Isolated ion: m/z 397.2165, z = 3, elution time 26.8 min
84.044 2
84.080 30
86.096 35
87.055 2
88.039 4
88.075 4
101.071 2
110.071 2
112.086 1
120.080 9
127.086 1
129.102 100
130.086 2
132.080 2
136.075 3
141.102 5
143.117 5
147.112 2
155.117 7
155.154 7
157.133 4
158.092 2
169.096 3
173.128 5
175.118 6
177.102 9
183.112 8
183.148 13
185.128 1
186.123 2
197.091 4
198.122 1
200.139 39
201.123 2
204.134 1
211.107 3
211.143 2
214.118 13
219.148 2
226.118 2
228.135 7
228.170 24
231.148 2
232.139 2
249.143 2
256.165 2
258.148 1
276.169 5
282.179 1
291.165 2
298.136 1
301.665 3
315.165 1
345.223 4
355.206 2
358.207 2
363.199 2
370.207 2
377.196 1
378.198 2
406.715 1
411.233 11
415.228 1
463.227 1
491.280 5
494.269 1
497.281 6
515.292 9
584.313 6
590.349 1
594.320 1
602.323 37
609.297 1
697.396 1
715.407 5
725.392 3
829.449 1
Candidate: KVC[+57.0215]TNIIE[+57.0215]R
Confidence in the match: 0.40
Peaks accounted for: imm L/I at 86.10 | imm K-NH3 at 84.08 | b2 at 228.17 | y1 at 175.12 | b2-NH3 at 211.14 | imm N at 87.06 | y1-NH3 at 158.09 | b7 at 829.45 | b7-NH3++ at 406.72 | imm R-NH3 at 112.09 | b7++ at 415.23

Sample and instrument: Runs compare knockout and wild-type samples across two acquisition batches. The later batch pairs liver and lung samples from individual knockout and wild-type animals; the earlier batch splits samples into H and L groups. The peptides come from proteins digested with trypsin. Precursor fragmentation: HCD.